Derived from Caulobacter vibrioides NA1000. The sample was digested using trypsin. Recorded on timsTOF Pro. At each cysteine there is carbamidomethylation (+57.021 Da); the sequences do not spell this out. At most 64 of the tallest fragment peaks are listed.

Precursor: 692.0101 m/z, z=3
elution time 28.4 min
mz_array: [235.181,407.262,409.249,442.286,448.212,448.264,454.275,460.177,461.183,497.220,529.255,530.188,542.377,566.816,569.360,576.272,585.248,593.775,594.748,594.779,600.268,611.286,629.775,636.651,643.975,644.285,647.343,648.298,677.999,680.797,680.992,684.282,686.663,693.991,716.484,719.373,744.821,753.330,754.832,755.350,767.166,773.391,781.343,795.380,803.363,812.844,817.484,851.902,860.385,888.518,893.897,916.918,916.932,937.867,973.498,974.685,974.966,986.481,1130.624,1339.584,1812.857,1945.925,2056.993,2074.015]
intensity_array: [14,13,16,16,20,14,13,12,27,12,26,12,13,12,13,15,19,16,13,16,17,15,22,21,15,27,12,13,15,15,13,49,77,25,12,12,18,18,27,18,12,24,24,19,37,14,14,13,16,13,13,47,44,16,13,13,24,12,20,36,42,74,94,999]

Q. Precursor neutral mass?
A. Evaluating 3 × (m/z − 1.00728) gives 2073.008 Da.

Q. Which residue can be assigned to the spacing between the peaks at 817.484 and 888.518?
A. Subtraction gives 71.034, which matches the residue mass of alanine (A) (71.037).

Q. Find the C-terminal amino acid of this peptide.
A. The residue is lysine (K).

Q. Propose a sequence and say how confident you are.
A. KLDLVFTAQNYHDMHNK
Confidence: secure, 99%

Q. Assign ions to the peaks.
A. 529.255 y4, 644.285 y5, 781.343 y6, 753.330 y12++, 916.918 y15++, 1945.925 y16, 569.360 b5, 817.484 b7, 409.249 b7++, 888.518 b8, 1130.624 b10, 647.343 b11++, 773.391 b13++, 585.248 y9-NH3++, 744.821 y12-NH3++, 2074.015 precursor

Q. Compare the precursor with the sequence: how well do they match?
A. The calculated m/z comes out at 692.0107, for an error of -0.8 ppm.

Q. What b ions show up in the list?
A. b5, b7, b8, b10, b11 and b13.

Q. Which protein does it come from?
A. Methyltransferase (CCNA_01415, A0A0H3C813), residues 148 to 164.

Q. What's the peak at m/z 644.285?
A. The peak at m/z 644.285 belongs to y5, i.e. the last 5 residues (DMHNK), charge 1+.